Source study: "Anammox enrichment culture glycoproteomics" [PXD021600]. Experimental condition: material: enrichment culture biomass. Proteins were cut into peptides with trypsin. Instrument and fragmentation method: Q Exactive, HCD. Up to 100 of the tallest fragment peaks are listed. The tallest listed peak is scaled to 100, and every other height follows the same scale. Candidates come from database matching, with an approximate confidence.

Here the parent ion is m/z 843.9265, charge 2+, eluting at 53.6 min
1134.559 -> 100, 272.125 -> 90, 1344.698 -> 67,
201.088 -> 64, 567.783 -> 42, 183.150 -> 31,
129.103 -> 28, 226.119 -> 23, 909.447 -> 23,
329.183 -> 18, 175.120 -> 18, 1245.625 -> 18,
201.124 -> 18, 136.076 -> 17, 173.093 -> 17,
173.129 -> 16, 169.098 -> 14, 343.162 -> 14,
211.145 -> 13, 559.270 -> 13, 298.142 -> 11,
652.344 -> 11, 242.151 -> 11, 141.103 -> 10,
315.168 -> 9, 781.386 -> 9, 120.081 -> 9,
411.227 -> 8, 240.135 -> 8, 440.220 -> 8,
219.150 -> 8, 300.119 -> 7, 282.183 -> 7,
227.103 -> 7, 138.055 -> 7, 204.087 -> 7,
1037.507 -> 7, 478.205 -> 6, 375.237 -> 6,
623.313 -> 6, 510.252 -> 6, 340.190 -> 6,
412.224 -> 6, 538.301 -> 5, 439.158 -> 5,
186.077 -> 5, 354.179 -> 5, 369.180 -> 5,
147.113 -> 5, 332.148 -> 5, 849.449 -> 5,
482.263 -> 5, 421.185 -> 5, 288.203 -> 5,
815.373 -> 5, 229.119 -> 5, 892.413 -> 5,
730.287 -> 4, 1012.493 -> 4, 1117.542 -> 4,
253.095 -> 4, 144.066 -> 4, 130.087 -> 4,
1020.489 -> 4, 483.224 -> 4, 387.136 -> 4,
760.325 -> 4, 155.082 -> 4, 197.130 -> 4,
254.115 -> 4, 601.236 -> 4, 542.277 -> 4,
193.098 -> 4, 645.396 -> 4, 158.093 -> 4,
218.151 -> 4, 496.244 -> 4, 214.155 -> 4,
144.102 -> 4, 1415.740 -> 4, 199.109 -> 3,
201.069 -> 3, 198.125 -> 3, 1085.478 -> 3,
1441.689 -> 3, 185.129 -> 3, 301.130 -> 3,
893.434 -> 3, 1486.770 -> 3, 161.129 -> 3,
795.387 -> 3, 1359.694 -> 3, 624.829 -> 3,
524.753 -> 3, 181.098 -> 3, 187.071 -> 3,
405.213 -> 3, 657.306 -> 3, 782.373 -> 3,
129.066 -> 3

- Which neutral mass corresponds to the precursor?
  1685.838 Da, i.e. (m/z − 1.00728) × 2.

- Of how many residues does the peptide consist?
  Residues: 15.

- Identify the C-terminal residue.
  R (arginine).

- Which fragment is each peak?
  y1 +R 175.12
y2 +L 288.20
y3 +S 375.24
y4 +Y 538.30
y5 +N 652.34
y6 +E 781.39
y7 +Q 909.45
y8 +Q 1037.51
y9 +P 1134.56
y9 2+ 567.78
y11 +PL 1344.70
y12 +A 1415.74
y13 +A 1486.77
b2 +AE 201.09
b3 +A 272.13
b4 +A 343.16
b5 +P 440.22
y1-NH3 158.09
y7-NH3 892.41
y8-NH3 1020.49
y8-H2O 2+ 510.25
y9-NH3 1117.54
y9-NH3 2+ 559.27
b3-H2O 254.12
a2 173.09
a4 315.17
a5 412.22
internal AP-CO 141.10
internal AP 169.10
internal SL-CO 173.13
internal PL-CO 183.15
internal PQ-CO 198.13
internal SL 201.12
internal PL 211.15
internal PQ 226.12
internal AAP 240.14
internal APL 282.18
internal PQQ 354.18
internal EAAP 369.18
internal PQQE 483.22
internal PQQENY 760.33
imm Y 136.08

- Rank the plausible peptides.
  1) AEAAPLPQQENYSLR	0.99

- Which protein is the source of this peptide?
  Proline--tRNA ligase (proS, Q1Q7M8, Kuenenia stuttgartiensis), residues 236 to 250.